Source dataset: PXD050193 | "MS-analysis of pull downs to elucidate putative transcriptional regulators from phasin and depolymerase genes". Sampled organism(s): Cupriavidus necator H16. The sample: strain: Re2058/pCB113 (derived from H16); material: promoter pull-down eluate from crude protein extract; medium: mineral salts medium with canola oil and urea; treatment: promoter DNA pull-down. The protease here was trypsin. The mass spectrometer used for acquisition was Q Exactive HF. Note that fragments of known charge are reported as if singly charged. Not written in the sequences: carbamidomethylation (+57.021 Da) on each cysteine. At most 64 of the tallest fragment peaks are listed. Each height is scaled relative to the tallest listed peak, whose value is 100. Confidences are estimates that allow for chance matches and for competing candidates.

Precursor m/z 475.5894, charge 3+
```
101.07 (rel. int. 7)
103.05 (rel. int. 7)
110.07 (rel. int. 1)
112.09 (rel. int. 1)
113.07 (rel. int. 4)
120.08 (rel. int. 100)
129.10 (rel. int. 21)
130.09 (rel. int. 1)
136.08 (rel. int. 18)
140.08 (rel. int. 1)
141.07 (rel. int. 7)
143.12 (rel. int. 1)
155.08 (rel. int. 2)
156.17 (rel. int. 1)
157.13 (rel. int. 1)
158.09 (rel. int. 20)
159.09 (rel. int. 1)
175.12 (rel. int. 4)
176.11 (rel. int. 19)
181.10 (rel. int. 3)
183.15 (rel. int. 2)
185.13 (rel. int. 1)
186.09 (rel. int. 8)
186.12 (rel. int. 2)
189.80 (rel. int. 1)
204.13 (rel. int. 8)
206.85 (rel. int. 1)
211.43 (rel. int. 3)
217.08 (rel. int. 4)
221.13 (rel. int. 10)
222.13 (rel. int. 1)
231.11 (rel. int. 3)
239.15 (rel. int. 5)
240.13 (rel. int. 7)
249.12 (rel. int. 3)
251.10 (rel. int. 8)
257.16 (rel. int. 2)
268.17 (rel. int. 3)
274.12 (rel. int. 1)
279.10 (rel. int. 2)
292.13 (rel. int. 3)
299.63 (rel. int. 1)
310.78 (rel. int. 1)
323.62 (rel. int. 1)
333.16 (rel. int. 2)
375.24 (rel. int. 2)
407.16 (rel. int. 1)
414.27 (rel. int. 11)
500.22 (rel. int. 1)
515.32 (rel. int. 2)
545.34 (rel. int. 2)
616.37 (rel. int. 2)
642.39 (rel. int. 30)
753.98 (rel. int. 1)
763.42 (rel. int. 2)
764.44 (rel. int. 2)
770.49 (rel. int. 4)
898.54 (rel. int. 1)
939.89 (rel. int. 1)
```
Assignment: FTDYQKPGLLSR
Reliability: high
Also possible: none
Modified residues: none
Formula: C65H101N17O19
Theoretical neutral mass: 1423.7460 Da
Share of listed intensity explained: 63%
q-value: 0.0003
Taxon: Cupriavidus necator
Neutral mass: 1423.746 Da
Order not shown by the fragments: F1-T2, D3-Y4, G8-L9, L10-S11
Marked peaks:
* 101.07 = Q immonium
* 112.09 = R-NH3 immonium
* 120.08 = F immonium
* 136.08 = Y immonium
* 155.08 = int(PG)
* 158.09 = y1-NH3
* 175.12 = y1
* 217.08 = int(TD)
* 221.13 = a2
* 231.11 = b2-H2O
* 249.12 = b2
* 251.10 = int(DY-CO)
* 257.16 = int(QK)
* 268.17 = int(PGL)
* 279.10 = int(DY)
* 292.13 = int(YQ)
* 375.24 = y3
* 407.16 = int(DYQ)
* 545.34 = y5
* 642.39 = y6
* 770.49 = y7
* 898.54 = y8